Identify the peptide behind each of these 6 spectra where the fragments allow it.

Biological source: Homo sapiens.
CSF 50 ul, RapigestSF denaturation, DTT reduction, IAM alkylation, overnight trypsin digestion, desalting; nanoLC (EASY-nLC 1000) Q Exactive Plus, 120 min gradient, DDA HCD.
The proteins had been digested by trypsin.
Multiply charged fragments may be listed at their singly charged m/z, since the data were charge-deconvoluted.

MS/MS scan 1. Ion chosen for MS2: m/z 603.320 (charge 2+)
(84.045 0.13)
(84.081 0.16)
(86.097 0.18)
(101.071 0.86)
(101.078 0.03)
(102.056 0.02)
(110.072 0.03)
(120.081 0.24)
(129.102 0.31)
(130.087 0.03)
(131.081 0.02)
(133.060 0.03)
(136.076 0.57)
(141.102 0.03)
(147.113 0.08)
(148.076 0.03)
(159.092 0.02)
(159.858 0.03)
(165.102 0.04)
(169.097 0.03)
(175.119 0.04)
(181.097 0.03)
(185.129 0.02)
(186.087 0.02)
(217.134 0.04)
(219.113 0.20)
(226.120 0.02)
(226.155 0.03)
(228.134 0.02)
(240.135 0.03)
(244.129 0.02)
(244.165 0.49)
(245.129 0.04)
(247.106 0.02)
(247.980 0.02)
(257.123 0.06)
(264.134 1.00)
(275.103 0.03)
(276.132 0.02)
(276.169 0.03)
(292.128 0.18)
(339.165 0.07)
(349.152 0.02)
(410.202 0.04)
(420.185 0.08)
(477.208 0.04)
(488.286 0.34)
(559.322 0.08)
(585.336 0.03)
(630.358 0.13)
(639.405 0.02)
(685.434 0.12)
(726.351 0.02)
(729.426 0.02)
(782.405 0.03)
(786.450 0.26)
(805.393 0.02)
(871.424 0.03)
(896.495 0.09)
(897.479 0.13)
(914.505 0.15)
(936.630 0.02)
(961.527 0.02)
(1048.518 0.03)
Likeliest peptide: [Carbamidomethyl]-AYQGVAAPFPK
Assignment confidence: 0.65
Peak annotations: 84.045 is immonium Q-NH3 | 84.081 is immonium K-NH3 | 101.071 is a1 | 120.081 is immonium F | 129.102 is y1-H2O | 130.087 is y1-NH3 | 136.076 is immonium Y | 141.102 is AP-CO internal | 147.113 is y1 | 169.097 is AP internal | 186.087 is QG internal | 217.134 is PF-CO internal | 226.155 is y2-H2O | 228.134 is GVA internal | 240.135 is AAP internal | 244.165 is y2 | 245.129 is PF internal | 264.134 is a2 | 292.128 is b2 | 349.152 is YQG internal | 420.185 is b3 | 477.208 is b4 | 488.286 is y4 | 559.322 is y5 | 630.358 is y6 | 729.426 is y7 | 786.450 is y8 | 897.479 is y9-NH3 | 914.505 is y9

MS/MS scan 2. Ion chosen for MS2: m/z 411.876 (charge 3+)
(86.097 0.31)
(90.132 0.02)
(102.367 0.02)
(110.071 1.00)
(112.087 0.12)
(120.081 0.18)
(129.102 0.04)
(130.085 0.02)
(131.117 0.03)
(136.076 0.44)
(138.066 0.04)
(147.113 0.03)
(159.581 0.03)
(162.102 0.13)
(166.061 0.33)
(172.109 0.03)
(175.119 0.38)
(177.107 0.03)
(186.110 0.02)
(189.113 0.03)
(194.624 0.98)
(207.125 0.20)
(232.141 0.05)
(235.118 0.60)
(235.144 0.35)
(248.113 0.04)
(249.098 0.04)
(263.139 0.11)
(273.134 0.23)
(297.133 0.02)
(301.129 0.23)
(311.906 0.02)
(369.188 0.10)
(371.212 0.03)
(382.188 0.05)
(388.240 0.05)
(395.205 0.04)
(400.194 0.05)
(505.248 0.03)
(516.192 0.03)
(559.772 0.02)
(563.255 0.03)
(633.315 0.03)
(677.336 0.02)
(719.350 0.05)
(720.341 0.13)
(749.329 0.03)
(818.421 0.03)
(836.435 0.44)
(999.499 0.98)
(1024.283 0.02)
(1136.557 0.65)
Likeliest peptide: PHYVSFDGRR
Assignment confidence: 0.99
Peak annotations: 110.071 is immonium H | 112.087 is immonium R-NH3 | 120.081 is immonium F | 136.076 is immonium Y | 175.119 is y1 | 186.110 is y3-NH3^2+ | 194.624 is y3^2+ | 207.125 is a2 | 235.118 is b2 | 235.144 is YV-CO internal | 263.139 is YV internal | 273.134 is HY-CO internal | 301.129 is HY internal | 369.188 is y6^2+ | 371.212 is y3-NH3 | 388.240 is y3 | 400.194 is HYV internal | 559.772 is y9-H2O^2+ | 633.315 is y5-NH3 | 720.341 is y6-NH3 | 818.421 is y7-H2O | 836.435 is y7 | 999.499 is y8 | 1136.557 is y9

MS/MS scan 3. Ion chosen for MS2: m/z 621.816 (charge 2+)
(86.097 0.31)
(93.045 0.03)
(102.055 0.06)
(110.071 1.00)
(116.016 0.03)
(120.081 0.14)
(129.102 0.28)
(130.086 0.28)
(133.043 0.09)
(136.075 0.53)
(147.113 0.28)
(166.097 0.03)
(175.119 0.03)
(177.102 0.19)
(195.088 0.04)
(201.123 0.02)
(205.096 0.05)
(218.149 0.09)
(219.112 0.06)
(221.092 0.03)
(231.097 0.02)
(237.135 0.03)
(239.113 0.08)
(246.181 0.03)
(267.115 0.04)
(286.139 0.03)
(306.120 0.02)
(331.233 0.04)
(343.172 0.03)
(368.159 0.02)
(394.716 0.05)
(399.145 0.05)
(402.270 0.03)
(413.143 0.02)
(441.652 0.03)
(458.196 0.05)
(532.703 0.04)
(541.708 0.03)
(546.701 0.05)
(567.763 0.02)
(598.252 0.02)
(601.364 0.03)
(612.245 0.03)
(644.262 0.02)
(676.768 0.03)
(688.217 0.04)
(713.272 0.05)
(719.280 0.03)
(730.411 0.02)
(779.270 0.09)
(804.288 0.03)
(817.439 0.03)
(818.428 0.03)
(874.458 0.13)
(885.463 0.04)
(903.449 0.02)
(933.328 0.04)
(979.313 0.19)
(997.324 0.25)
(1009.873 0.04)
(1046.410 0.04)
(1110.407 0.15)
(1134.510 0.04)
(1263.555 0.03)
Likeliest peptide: GFYGSEAQGVVK picked at isotope +1
Assignment confidence: 0.90
Peak annotations: 102.055 is immonium E | 120.081 is immonium F | 129.102 is y1-H2O | 130.086 is y1-NH3 | 136.075 is immonium Y | 147.113 is y1 | 177.102 is a2 | 205.096 is b2 | 246.181 is y2 | 368.159 is b3 | 402.270 is y4 | 601.364 is y6 | 730.411 is y7 | 817.439 is y8 | 874.458 is y9

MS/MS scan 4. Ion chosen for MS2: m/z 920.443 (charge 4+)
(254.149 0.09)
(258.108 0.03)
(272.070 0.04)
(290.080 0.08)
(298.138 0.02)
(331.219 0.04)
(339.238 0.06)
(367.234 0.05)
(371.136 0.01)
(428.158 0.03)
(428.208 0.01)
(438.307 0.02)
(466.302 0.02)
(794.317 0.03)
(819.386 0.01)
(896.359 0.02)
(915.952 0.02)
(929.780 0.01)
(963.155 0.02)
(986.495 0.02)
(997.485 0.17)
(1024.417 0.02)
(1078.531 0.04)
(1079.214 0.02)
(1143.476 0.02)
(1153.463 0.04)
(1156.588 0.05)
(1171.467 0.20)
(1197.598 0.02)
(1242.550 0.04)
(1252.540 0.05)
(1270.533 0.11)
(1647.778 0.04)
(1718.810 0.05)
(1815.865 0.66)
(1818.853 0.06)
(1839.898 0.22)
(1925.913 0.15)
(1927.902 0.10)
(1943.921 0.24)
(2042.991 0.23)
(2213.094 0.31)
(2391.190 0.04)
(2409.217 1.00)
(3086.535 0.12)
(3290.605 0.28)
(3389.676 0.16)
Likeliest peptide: no reliable match

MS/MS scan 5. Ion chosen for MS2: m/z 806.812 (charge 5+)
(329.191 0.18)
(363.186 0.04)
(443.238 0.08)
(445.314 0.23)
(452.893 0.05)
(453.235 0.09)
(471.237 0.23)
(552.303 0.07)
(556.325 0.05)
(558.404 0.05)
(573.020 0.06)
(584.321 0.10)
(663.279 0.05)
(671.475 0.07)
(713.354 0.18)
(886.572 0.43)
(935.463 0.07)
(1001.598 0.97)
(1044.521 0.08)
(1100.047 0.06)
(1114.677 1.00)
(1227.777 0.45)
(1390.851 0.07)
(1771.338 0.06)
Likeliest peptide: SFVHLEPM[Oxidation]SHELPC[Carbamidomethyl]GHTQTVQAHYILN[Deamidated]GGTLLGLKK
Assignment confidence: 0.50
Alternative assignments: SFVHLEP[Oxidation]MSHELPC[Carbamidomethyl]GHTQTVQAHYILN[Deamidated]GGTLLGLKK (0.15); SFVHLEPMSHELP[Oxidation]C[Carbamidomethyl]GHTQTVQAHYILN[Deamidated]GGTLLGLKK (0.15)
Same sequence; the site is what is uncertain.
Peak annotations (top candidate): 443.238 is a4 | 445.314 is y4 | 471.237 is b4 | 556.325 is a5 | 558.404 is y5 | 584.321 is b5 | 671.475 is y6 | 713.354 is b6 | 886.572 is y9 | 1001.598 is y10 | 1114.677 is y11 | 1227.777 is y12 | 1390.851 is y13

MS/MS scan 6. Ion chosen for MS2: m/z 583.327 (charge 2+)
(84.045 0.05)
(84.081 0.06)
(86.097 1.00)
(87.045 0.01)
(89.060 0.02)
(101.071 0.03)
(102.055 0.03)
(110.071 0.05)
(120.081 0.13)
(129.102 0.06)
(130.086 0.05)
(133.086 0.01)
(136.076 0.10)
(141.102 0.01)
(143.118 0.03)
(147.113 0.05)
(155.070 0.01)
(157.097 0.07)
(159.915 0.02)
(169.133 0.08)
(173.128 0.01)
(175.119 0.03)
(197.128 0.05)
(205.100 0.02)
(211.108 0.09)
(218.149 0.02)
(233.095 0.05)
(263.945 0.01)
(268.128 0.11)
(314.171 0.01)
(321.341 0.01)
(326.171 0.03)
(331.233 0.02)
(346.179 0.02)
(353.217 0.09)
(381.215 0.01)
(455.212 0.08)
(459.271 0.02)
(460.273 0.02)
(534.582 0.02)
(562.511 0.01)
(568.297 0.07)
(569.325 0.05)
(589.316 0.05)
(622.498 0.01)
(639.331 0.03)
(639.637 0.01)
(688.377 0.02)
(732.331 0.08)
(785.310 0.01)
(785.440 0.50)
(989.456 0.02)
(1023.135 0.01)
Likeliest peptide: IN[Ammonia-loss]GIPVEELAK
Assignment confidence: 0.70
Peak annotations: 84.045 is immonium E-H2O | 84.081 is immonium K-NH3 | 86.097 is immonium L/I | 102.055 is immonium E | 129.102 is y1-H2O | 130.086 is y1-NH3 | 147.113 is y1 | 169.133 is PV-CO internal | 197.128 is PV internal | 211.108 is b2 | 218.149 is y2 | 268.128 is b3 | 314.171 is ELA internal | 326.171 is PVE internal | 331.233 is y3 | 353.217 is a4 | 381.215 is b4 | 455.212 is PVEE internal | 460.273 is y4 | 568.297 is PVEEL internal | 589.316 is y5 | 639.331 is PVEELA internal | 688.377 is y6 | 785.440 is y7